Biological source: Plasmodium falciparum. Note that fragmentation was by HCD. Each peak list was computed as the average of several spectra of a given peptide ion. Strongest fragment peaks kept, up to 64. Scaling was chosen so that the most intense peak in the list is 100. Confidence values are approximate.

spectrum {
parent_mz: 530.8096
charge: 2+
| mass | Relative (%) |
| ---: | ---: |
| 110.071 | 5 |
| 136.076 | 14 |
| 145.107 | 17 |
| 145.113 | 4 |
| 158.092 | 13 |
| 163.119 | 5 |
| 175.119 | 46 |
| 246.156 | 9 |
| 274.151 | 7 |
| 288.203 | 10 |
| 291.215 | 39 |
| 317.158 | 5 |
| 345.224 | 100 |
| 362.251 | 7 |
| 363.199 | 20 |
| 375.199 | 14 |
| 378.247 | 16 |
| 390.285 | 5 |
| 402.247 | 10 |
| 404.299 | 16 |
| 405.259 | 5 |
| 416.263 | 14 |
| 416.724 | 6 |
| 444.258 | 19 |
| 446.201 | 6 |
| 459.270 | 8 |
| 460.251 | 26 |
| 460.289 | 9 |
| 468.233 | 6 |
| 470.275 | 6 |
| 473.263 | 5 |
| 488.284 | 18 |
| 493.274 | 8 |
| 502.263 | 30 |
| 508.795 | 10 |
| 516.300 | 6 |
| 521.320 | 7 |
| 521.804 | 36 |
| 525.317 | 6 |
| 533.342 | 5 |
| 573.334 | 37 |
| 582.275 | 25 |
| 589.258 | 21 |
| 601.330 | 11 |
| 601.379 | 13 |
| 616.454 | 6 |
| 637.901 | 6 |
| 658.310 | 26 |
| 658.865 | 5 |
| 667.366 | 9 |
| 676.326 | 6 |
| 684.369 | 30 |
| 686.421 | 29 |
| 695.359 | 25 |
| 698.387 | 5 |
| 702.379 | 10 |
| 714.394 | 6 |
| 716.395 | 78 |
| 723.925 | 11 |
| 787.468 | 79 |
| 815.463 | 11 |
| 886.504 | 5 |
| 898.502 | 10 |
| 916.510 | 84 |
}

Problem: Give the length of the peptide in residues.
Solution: 8 amino acid residues.

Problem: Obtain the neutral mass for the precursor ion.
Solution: That works out to 1059.605 Da: (m/z − 1.00728) × 2.

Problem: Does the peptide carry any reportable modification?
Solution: Yes. Present: an iTRAQ 4-plex tag on the N-terminus.

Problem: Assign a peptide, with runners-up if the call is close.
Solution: (+144.10)-ETLIDVAR (confidence 99%)

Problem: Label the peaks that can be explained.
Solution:
145.107 whole tag
158.092 y1-NH3
175.119 y1
246.156 y2
274.151 b1
345.224 y3
375.199 b2
460.251 y4
460.289 a3
470.275 b3-H2O
488.284 b3
521.804 parent-H2O^2
573.334 y5
686.421 y6
698.387 b5-H2O
716.395 b5
787.468 y7
815.463 b6
886.504 b7

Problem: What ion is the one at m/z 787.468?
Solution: m/z 787.468 is identified as y7, representing the last 7 residues (TLIDVAR), charge 1+.

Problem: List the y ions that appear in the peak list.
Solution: y1, y2, y3, y4, y5, y6 and y7.